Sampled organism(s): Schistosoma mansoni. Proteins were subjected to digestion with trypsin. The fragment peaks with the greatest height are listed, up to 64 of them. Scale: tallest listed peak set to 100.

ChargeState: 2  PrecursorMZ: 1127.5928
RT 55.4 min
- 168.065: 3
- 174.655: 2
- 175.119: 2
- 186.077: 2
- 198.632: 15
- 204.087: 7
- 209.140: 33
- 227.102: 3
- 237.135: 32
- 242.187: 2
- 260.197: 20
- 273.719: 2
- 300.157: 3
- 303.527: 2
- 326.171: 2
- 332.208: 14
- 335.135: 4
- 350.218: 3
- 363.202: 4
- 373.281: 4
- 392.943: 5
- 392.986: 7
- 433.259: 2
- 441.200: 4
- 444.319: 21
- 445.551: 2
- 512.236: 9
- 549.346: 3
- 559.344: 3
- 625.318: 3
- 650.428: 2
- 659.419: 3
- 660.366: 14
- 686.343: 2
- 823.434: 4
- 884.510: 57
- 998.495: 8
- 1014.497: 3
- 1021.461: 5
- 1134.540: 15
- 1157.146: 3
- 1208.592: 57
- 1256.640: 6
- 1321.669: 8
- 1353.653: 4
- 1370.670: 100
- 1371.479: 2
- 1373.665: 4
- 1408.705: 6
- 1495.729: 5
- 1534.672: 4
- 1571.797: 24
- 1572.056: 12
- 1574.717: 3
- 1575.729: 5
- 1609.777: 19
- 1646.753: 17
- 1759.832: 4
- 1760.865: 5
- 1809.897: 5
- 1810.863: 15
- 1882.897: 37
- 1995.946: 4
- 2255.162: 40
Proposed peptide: HVLTGYGERLEDPEVDAILK [highly likely, 90%]
Chemical formula: C100H160N26O33
Monoisotopic mass: 2253.1641 Da
Mass error: +3.1 ppm
Intensity explained: 46%
Bond coverage: 7 of 19
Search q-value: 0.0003
Neutral mass: 2253.171 Da
Fragment matches: 260.197: y2 | 373.281: y3 | 444.319: y4 | 559.344: y5 | 884.510: y8 | 237.135: b2 | 350.218: b3 | 1370.670: b12 | 1810.863: b16 | 242.187: y2-H2O | 332.208: b3-H2O | 433.259: b4-H2O | 1353.653: b12-NH3 | 209.140: a2 | 227.102: PE internal | 300.157: DAI internal | 326.171: PEV internal | 441.200: DPEV internal | 512.236: PEVDA internal | 625.318: PEVDAI internal